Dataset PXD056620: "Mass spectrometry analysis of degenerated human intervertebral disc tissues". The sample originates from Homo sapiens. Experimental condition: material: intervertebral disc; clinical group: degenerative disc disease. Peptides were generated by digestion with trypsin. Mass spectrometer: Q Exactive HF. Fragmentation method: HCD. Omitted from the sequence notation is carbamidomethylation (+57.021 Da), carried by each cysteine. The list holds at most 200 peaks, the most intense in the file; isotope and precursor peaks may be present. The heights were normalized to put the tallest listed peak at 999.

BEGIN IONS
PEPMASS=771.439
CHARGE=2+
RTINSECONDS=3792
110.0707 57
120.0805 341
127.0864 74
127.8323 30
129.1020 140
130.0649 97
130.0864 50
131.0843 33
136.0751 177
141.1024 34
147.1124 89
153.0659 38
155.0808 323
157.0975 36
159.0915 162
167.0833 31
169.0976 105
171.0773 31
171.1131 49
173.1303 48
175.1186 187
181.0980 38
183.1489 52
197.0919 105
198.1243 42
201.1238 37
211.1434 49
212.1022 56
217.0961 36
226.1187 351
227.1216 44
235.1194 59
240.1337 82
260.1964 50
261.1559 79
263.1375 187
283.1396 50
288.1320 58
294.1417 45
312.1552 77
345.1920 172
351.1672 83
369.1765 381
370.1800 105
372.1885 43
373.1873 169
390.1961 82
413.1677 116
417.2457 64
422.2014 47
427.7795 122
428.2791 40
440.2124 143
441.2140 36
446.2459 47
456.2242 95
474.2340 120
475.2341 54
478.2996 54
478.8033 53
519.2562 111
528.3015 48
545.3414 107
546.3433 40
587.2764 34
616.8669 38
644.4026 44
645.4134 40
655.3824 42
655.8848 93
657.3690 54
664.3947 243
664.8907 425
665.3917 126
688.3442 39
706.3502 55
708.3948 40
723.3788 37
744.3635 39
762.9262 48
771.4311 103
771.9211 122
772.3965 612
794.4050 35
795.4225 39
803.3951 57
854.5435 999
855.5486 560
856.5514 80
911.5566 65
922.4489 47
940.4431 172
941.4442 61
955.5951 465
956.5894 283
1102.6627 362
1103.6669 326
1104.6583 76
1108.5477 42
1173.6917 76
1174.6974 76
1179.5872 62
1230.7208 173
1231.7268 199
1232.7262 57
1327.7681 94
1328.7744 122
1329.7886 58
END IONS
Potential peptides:
1. [Formyl]-VSPGAFTPLVKLER, probability 0.85
Molecular formula: C71H116N18O20
Monoisotopic mass: 1540.8613 Da
Matched intensity: 58%
Bonds covered: 10 of 13
Protein: Decorin (DCN, P07585)
Order not fixed by the main ion series: V1-S2, P8-L9, L12-E13
Fragment annotation: 120.0805 -> immonium F | 127.0864 -> int(PG-CO) | 155.0808 -> int(PG) | 175.1186 -> y1 | 183.1489 -> int(PL-CO) | 197.0919 -> b2-H2O | 211.1434 -> int(PL) | 226.1187 -> int(PGA) | 227.1216 -> int(PGA) 13C | 294.1417 -> b3-H2O | 312.1552 -> b3 | 351.1672 -> b4-H2O | 369.1765 -> b4 | 370.1800 -> b4 13C | 373.1873 -> int(PGAF) | 417.2457 -> y3 | 422.2014 -> b5-H2O | 427.7795 -> y7++ | 428.2791 -> y7++ 13C | 440.2124 -> b5 | 441.2140 -> b5 13C | 474.2340 -> int(PGAFT) | 475.2341 -> int(PGAFT) 13C | 478.2996 -> y8++ | 478.8033 -> y8++ 13C | 545.3414 -> y4 | 546.3433 -> y4 13C | 587.2764 -> b6 | 644.4026 -> y5 | 655.3824 -> y12-H2O++ | 655.8848 -> y12-NH3++ | 664.3947 -> y12++ | 762.9262 -> parent-NH3++ | 854.5435 -> y7 | 855.5486 -> y7 13C | 856.5514 -> y7 13C2 | 955.5951 -> y8 | 1102.6627 -> y9 | 1103.6669 -> y9 13C | 1173.6917 -> y10 | 1174.6974 -> y10 13C | 1230.7208 -> y11 | 1231.7268 -> y11 13C | 1232.7262 -> y11 13C2 | 1327.7681 -> y12 | 1328.7744 -> y12 13C | 1329.7886 -> y12 13C2